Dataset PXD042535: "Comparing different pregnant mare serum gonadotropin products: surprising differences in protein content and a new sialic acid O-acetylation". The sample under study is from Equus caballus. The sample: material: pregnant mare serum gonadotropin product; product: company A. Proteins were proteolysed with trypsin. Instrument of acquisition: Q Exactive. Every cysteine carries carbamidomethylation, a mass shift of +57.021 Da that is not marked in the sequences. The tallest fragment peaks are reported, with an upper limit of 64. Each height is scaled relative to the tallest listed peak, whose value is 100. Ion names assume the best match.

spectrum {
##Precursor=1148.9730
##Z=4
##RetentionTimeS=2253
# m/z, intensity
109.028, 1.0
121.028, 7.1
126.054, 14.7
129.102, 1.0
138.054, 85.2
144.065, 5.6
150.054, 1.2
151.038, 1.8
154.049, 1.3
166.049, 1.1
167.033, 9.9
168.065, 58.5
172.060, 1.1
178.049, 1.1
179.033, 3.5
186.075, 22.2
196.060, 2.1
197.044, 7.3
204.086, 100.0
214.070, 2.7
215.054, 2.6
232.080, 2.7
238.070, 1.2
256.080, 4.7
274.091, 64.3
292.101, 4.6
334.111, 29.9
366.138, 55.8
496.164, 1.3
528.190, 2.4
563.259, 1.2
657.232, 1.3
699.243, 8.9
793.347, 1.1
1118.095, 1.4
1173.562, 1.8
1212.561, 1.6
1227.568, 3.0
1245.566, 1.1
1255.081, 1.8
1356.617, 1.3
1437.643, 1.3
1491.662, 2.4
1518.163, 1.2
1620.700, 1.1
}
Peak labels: none made
Candidate: no reliable match